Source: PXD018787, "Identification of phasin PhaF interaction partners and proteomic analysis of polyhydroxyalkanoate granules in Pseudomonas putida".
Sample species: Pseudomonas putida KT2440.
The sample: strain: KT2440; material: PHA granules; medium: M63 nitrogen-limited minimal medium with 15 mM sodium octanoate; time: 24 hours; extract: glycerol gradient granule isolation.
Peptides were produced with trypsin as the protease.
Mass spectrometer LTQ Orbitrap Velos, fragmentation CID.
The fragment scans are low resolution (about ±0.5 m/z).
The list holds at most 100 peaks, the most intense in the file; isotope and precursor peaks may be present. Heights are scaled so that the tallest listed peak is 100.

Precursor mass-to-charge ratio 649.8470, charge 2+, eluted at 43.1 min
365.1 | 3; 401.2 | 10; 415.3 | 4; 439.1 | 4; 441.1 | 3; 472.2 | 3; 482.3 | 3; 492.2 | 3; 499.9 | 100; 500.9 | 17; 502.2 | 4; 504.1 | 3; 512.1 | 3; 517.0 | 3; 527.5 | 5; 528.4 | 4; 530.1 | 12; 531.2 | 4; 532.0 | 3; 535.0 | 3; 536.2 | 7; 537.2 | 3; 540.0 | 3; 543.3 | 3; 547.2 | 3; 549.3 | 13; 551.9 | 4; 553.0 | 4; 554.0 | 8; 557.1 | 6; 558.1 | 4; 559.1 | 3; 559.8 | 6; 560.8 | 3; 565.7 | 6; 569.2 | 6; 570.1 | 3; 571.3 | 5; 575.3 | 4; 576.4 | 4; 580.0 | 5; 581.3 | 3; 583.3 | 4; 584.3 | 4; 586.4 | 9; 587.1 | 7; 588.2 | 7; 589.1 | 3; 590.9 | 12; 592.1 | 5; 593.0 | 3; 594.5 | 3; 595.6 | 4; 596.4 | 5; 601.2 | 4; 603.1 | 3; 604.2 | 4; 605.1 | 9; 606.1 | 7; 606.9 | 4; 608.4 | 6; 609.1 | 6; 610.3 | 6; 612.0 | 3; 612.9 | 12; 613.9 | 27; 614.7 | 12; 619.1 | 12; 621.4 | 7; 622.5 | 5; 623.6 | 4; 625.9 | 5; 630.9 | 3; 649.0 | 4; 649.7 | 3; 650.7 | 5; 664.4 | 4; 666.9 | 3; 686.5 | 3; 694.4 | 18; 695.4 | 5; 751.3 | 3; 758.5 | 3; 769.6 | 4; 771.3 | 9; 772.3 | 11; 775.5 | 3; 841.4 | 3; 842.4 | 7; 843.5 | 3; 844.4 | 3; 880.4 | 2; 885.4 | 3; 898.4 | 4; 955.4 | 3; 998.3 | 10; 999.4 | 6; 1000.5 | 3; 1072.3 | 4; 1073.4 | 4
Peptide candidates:
- ILTEAGALEPER	90%
Modifications: none
Chemical formula: C56H95N15O20
Calculated monoisotopic mass: 1297.6878 Da
Explained intensity: 9%
Cleavages seen: 4 of 11
Organism: Pseudomonas putida
Measured neutral mass: 1297.679 Da
Peaks accounted for: y3 (401.2), y4 (530.1), y4 13C (531.2), b8-H2O (751.3), y7 (771.3), y8 (842.4), y8 13C (843.5), b9-H2O (880.4), b9 (898.4)